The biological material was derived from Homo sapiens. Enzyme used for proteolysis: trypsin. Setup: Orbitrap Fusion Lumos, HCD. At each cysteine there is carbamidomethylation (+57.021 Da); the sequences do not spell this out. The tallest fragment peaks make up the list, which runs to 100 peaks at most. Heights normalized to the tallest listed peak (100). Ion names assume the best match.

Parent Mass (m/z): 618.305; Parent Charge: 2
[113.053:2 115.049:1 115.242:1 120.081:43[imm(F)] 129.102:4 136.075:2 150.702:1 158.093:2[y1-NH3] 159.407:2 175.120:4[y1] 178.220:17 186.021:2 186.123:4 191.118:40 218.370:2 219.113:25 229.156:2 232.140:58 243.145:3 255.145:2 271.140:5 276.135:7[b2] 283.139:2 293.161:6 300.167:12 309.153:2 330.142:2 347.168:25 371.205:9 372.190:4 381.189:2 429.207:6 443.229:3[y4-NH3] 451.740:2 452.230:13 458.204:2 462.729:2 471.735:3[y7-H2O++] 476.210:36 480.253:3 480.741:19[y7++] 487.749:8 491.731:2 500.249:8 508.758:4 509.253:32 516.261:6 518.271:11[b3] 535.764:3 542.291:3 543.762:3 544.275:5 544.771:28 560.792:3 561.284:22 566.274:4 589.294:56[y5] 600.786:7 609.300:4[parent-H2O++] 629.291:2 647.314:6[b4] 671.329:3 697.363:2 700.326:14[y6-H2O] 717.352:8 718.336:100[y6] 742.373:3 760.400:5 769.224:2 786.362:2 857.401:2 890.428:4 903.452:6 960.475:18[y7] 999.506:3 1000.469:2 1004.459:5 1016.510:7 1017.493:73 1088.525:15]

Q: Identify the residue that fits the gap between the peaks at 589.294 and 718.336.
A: The spacing of 129.042 matches glutamate (E), whose residue mass is 129.043.

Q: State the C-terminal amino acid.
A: Arginine, R.

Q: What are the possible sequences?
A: QFK[GG]EEDGLR
Confidence in the match: very likely